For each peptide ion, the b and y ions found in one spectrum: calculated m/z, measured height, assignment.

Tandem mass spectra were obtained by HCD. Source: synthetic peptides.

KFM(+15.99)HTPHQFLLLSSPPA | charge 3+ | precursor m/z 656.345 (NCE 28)
• 187.11 — 31 [y2]
• 284.16 — 100 [y3]
• 371.19 — 4 [y4]
• 512.25 — 4 [b8 2+]
• 560.26 — 1 [b4]
• 585.78 — 9 [b9 2+]
• 642.32 — 33 [b10 2+]
• 698.86 — 48 [b11 2+]
• 755.41 — 26 [b12 2+]
• 798.92 — 8 [b13 2+]
• 842.44 — 13 [b14 2+]
• 846.43 — 1 [y15 2+]
• 890.96 — 3 [b15 2+]
• 895.42 — 1 [b7]
• 919.97 — 1 [y16 2+]
• 1072.60 — 1 [y10]

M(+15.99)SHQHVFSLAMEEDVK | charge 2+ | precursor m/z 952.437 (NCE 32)
• 147.11 — 40 [y1]
• 246.18 — 100 [y2]
• 361.21 — 41 [y3]
• 490.25 — 36 [y4]
• 500.19 — 30 [b4]
• 577.77 — 84 [b10 2+]
• 637.25 — 29 [b5]
• 736.32 — 38 [b6]
• 750.33 — 34 [y6]
• 821.37 — 35 [y7]
• 1021.49 — 28 [y9]
• 1083.50 — 28 [b9]
• 1168.56 — 43 [y10]
• 1267.62 — 40 [y11]
• 1404.68 — 44 [y12]

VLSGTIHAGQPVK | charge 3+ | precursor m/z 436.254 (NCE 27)
• 147.11 — 18 [y1]
• 213.16 — 14 [b2]
• 343.23 — 15 [y3]
• 368.71 — 16 [y7 2+]
• 425.25 — 4 [y8 2+]
• 475.77 — 3 [y9 2+]
• 504.29 — 8 [y10 2+]
• 528.31 — 8 [y5]
• 547.80 — 100 [y11 2+]
• 599.35 — 14 [y6]
• 604.34 — 26 [y12 2+]
• 736.41 — 25 [y7]
• 849.49 — 4 [y8]
• 950.54 — 3 [y9]
• 1007.56 — 4 [y10]

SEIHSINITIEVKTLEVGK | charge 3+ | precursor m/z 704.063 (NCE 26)
• 147.11 — 20 [y1]
• 204.13 — 25 [y2]
• 217.08 — 36 [b2]
• 303.20 — 30 [y3]
• 391.20 — 7 [b7 2+]
• 432.25 — 4 [y4]
• 437.27 — 23 [y8 2+]
• 447.74 — 4 [b8 2+]
• 467.22 — 38 [b4]
• 498.26 — 22 [b9 2+]
• 501.80 — 8 [y9 2+]
• 545.33 — 4 [y5]
• 554.26 — 16 [b5]
• 558.34 — 8 [y10 2+]
• 608.86 — 8 [y11 2+]
• 619.32 — 22 [b11 2+]
• 646.38 — 43 [y6]
• 667.34 — 13 [b6]
• 668.86 — 13 [b12 2+]
• 722.42 — 17 [y13 2+]
• 774.47 — 33 [y7]
• 778.97 — 20 [y14 2+]
• 781.38 — 26 [b7]
• 822.48 — 100 [y15 2+]
• 873.54 — 28 [y8]
• 891.01 — 81 [y16 2+]
• 894.47 — 22 [b8]
• 904.49 — 21 [b16 2+]
• 947.55 — 17 [y17 2+]
• 954.03 — 14 [b17 2+]
• 1002.58 — 31 [y9]
• 1115.67 — 21 [y10]
• 1216.71 — 7 [y11]
• 1237.64 — 19 [b11]
• 1336.71 — 7 [b12]

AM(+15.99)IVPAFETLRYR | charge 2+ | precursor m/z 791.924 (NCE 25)
• 175.12 — 30 [y1]
• 219.08 — 37 [b2]
• 332.16 — 68 [b3]
• 431.23 — 43 [b4]
• 576.81 — 52 [y9 2+]
• 626.35 — 13 [y10 2+]
• 682.89 — 15 [y11 2+]
• 708.42 — 17 [y5]
• 1152.62 — 100 [y9]
• 1408.73 — 14 [b12]

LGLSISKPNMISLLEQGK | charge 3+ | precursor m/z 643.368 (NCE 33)
• 147.11 — 37 [y1]
• 171.11 — 51 [b2]
• 204.13 — 28 [y2]
• 284.20 — 23 [b3]
• 332.19 — 24 [y3]
• 371.23 — 16 [b4]
• 461.24 — 31 [y4]
• 521.29 — 5 [b10 2+]
• 574.32 — 45 [y5]
• 615.33 — 29 [y11 2+]
• 679.38 — 29 [y12 2+]
• 687.40 — 25 [y6]
• 722.90 — 34 [y13 2+]
• 774.44 — 100 [y7]
• 779.44 — 32 [y14 2+]
• 822.95 — 67 [y15 2+]
• 879.50 — 16 [y16 2+]
• 887.52 — 20 [y8]
• 908.01 — 54 [y17 2+]
• 910.54 — 9 [b9]
• 1018.56 — 12 [y9]
• 1041.58 — 21 [b10]
• 1229.66 — 82 [y11]
• 1444.78 — 7 [y13]

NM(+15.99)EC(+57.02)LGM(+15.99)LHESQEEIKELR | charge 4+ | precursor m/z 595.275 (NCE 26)
• 262.09 — 40 [b2]
• 273.17 — 2 [y4 2+]
• 288.20 — 14 [y2]
• 329.72 — 14 [y5 2+]
• 391.13 — 7 [b3]
• 394.24 — 3 [y6 2+]
• 417.25 — 5 [y3]
• 466.57 — 5 [y11 3+]
• 504.27 — 2 [y12 3+]
• 545.34 — 9 [y4]
• 551.16 — 3 [b4]
• 553.28 — 6 [y13 3+]
• 572.29 — 65 [y14 3+]
• 609.98 — 37 [y15 3+]
• 630.83 — 9 [y10 2+]
• 663.32 — 100 [y16 3+]
• 697.63 — 7 [b17 3+]
• 699.35 — 14 [y11 2+]
• 706.34 — 79 [y17 3+]
• 755.35 — 5 [y18 3+]
• 755.90 — 5 [y12 2+]
• 787.47 — 2 [y6]
• 796.31 — 1 [b13 2+]
• 829.41 — 1 [y13 2+]
• 857.93 — 13 [y14 2+]
• 860.83 — 3 [b14 2+]
• 914.47 — 6 [y15 2+]

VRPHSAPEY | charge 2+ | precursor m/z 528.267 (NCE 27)
• 182.08 — 8 [y1]
• 245.65 — 1 [b4 2+]
• 256.18 — 12 [b2]
• 289.16 — 2 [b5 2+]
• 311.12 — 2 [y2]
• 324.68 — 14 [b6 2+]
• 353.23 — 1 [b3]
• 373.21 — 9 [b7 2+]
• 408.18 — 74 [y3]
• 437.73 — 60 [b8 2+]
• 478.73 — 1 [y8 2+]
• 479.21 — 6 [y4]
• 490.29 — 12 [b4]
• 566.25 — 1 [y5]
• 577.32 — 9 [b5]
• 648.36 — 100 [b6]
• 703.30 — 1 [y6]
• 745.41 — 1 [b7]
• 800.36 — 13 [y7]
• 874.45 — 14 [b8]
• 956.46 — 1 [y8]

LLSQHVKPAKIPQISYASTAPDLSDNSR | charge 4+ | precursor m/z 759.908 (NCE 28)
• 175.12 — 4 [y1]
• 227.18 — 5 [b2]
• 262.15 — 1 [y2]
• 346.17 — 2 [y6 2+]
• 376.19 — 11 [y3]
• 452.21 — 60 [y8 2+]
• 487.73 — 6 [y9 2+]
• 491.22 — 7 [y4]
• 551.84 — 2 [b10 2+]
• 578.25 — 31 [y5]
• 579.32 — 4 [b5]
• 602.02 — 1 [b16 3+]
• 608.38 — 5 [b11 2+]
• 625.70 — 2 [b17 3+]
• 678.39 — 13 [b6]
• 691.34 — 32 [y6]
• 720.94 — 2 [b13 2+]
• 742.34 — 3 [y14 2+]
• 777.48 — 5 [b14 2+]
• 806.36 — 25 [y7]
• 806.49 — 4 [b7]
• 821.00 — 6 [b15 2+]
• 902.53 — 10 [b16 2+]
• 903.42 — 100 [y8]
• 937.49 — 1 [y26 3+]
• 938.05 — 12 [b17 2+]
• 974.45 — 6 [y9]
• 981.56 — 5 [b18 2+]
• 1032.09 — 7 [b19 2+]
• 1067.60 — 9 [b20 2+]
• 1075.50 — 2 [y10]
• 1102.67 — 2 [b10]
• 1162.53 — 2 [y11]
• 1215.76 — 3 [b11]

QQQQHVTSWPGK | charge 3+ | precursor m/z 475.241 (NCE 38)
• 147.11 — 19 [y1]
• 151.10 — 2 [y3 2+]
• 204.13 — 29 [y2]
• 257.12 — 4 [b2]
• 301.19 — 100 [y3]
• 325.65 — 1 [b5 2+]
• 338.18 — 1 [y6 2+]
• 385.18 — 2 [b3]
• 456.24 — 5 [y8 2+]
• 487.27 — 8 [y4]
• 513.24 — 1 [b4]
• 574.30 — 5 [y5]
• 639.30 — 1 [b11 2+]
• 650.30 — 1 [b5]
• 675.35 — 12 [y6]
• 774.41 — 5 [y7]
• 911.47 — 2 [y8]

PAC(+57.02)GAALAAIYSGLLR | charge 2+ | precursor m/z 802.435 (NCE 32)
• 169.10 — 23 [b2]
• 175.12 — 13 [y1]
• 329.13 — 31 [b3]
• 386.15 — 22 [b4]
• 457.19 — 27 [b5]
• 528.22 — 35 [b6]
• 545.34 — 10 [y5]
• 641.31 — 19 [b7]
• 708.40 — 30 [y6]
• 712.34 — 11 [b8]
• 783.38 — 9 [b9]
• 821.49 — 27 [y7]
• 892.53 — 64 [y8]
• 896.47 — 3 [b10]
• 963.56 — 100 [y9]
• 1076.65 — 61 [y10]
• 1147.68 — 57 [y11]
• 1218.72 — 13 [y12]
• 1275.74 — 48 [y13]
• 1435.77 — 27 [y14]
• 1506.81 — 14 [y15]